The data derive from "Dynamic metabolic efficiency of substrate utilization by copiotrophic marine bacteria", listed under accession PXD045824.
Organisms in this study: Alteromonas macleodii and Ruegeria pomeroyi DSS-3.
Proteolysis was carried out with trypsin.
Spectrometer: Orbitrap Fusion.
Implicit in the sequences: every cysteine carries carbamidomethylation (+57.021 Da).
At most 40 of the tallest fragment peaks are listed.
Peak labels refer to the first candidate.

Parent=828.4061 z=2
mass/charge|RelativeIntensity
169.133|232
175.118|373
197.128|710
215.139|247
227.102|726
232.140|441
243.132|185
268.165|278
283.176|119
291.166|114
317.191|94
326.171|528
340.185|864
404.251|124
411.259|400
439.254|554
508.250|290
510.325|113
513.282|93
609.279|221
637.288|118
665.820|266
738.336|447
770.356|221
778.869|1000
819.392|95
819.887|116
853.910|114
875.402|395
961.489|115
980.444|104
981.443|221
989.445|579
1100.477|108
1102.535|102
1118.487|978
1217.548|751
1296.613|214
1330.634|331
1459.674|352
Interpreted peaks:
778.869 y_13^2
1118.487 y_9
340.185 internal-PEL
1217.548 y_10
227.102 internal-PE
197.128 b_2
989.445 y_8
439.254 b_4
326.171 b_3
738.336 y_6
232.140 y_2
411.259 a_4
875.402 y_7
175.118 y_1
1459.674 y_12
1330.634 y_11
508.250 y_4
665.820 y_11^2
215.139 internal-EL-CO
169.133 a_2
770.356 y_13-NH3^2
609.279 y_10^2
243.132 internal-EL
637.288 y_5
819.887 precursor-NH3^2
1100.477 y_9-H2O
819.392 precursor-H2O^2
Interpretation: VPELVENHTEFEGR
Chance of being right: 0.99
Next best: none
Theoretical neutral mass: 1654.7951 Da | Share of listed intensity explained: 86% | Backbone bonds with an ion: 12 of 13 | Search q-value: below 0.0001 | Protein: TRAP dicarboxylate transporter, DctP subunit (SPO3693, Q5LM71) | Protein positions: 239-252 | Observed mass: 1654.798 Da | Residues the ladder does not order: F11-E12